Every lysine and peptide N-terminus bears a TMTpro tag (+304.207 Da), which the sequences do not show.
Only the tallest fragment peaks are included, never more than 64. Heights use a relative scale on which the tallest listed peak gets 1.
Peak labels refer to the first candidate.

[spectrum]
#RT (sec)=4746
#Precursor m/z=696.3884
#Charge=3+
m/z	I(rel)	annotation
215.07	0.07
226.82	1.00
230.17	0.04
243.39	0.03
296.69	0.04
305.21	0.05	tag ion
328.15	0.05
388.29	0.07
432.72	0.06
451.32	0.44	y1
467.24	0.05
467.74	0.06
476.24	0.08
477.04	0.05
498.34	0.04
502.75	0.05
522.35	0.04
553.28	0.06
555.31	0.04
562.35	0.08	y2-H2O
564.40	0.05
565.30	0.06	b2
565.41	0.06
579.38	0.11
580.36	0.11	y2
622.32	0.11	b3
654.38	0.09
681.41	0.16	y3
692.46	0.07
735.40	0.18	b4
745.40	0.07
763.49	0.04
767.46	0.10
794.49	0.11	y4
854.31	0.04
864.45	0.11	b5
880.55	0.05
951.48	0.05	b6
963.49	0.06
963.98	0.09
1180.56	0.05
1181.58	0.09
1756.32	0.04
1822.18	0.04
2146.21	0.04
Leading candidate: EMGLESATGILTEK, high, 99%
Modified residues: only the fixed ones; Monoisotopic mass: 2086.1477 Da; Explained intensity: 33%; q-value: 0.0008; Order taken from the database: E1-M2, A7-I10

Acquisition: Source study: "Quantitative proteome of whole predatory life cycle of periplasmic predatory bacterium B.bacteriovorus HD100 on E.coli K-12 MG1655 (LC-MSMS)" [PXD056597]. Sample source (organism): Bdellovibrio bacteriovorus HD100. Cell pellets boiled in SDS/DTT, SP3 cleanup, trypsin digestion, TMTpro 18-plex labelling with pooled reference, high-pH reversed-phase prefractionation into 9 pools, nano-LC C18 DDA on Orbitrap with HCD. The peptides come from proteins digested with trypsin. Which instrument? Orbitrap Fusion Lumos.